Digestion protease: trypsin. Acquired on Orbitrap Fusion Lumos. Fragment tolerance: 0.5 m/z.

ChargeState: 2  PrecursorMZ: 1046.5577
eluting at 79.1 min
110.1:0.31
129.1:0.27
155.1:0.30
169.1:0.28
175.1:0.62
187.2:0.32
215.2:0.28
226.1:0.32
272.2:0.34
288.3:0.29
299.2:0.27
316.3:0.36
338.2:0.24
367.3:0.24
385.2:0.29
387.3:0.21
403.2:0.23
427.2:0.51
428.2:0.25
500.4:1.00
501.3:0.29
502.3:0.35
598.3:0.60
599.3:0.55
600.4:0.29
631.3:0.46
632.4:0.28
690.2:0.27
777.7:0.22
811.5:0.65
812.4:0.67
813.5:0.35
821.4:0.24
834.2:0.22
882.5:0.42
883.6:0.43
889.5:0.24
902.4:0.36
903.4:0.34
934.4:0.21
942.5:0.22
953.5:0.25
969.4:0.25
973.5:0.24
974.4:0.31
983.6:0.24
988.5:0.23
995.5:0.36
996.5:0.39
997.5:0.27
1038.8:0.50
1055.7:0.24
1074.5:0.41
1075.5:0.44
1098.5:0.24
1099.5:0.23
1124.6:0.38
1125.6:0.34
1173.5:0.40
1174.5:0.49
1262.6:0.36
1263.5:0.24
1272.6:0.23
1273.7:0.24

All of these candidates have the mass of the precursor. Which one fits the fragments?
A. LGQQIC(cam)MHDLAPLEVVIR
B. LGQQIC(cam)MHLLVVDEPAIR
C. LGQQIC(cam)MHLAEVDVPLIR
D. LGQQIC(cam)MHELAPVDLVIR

D
Compare the matched b and y ions: 8 for A, 8 for B, 8 for C and 13 for D.

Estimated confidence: 0.99
Matched peaks:
mz,ion
500.4,y4
811.5,y7
175.1,y1
427.2,b4
631.3,y11 2+
882.5,y8
1124.6,y10
995.5,y9
1125.6,y10 13C
110.1,imm. H
501.3,y4 13C
288.3,y2
299.2,b3
387.3,y3